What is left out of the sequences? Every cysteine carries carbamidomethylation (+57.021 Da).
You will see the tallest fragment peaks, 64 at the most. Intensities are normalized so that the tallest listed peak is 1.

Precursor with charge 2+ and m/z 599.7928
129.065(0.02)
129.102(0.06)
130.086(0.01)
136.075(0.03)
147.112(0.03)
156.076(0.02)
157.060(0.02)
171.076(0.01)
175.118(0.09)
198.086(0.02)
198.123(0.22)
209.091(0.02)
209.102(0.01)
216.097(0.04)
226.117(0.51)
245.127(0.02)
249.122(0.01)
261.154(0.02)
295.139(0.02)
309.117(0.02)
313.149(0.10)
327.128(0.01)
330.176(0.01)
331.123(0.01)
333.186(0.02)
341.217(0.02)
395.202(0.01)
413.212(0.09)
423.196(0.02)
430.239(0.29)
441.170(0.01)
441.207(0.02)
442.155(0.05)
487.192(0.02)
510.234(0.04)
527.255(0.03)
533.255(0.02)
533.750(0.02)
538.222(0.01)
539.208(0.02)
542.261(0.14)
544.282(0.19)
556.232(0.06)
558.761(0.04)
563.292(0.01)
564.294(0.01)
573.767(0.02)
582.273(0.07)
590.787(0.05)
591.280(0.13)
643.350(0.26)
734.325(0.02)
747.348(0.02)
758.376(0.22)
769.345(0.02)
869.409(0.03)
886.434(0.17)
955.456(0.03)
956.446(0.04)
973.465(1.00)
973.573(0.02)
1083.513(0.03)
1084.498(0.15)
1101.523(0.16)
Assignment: PQSQDVNPGTR
Conf.: 0.99
PTMs: none
Precursor error: -2.3 ppm
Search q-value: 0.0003
Protein's organism: Mus musculus
Precursor neutral mass: 1197.571 Da
Annotation:
175.118  y1
198.086  internal QS-H2O
198.123  a2
209.091  b2-NH3
216.097  internal QS
226.117  b2
295.139  b3-H2O
313.149  b3
331.123  internal SQD
333.186  y3
413.212  y4-NH3
423.196  b4-H2O
430.239  y4
441.207  b4
527.255  y5-NH3
538.222  b5-H2O
539.208  b5-NH3
542.261  y10-H2O++
544.282  y5
556.232  b5
590.787  prec-H2O++
591.280  prec-NH3++
643.350  y6
758.376  y7
769.345  b7
869.409  y8-NH3
886.434  y8
955.456  y9-H2O
956.446  y9-NH3
973.465  y9
1083.513  y10-H2O
1084.498  y10-NH3
1101.523  y10

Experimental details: Sample: Mus musculus. The study examines how pancreatic cancer-induced cachexia changes the active kinome of skeletal muscle. Mice received orthotopic pancreatic cancer cells or a sham surgery. Quadriceps muscle was collected when tumour-bearing mice showed cachexia and was profiled by kinase inhibitor bead enrichment and LC-MS/MS. The sample: strain: C57BL/6J; material: quadriceps muscle; extract: multiplexed kinase inhibitor bead enrichment. The proteins had been digested by trypsin. MS/MS on Q Exactive HF, fragmentation by HCD.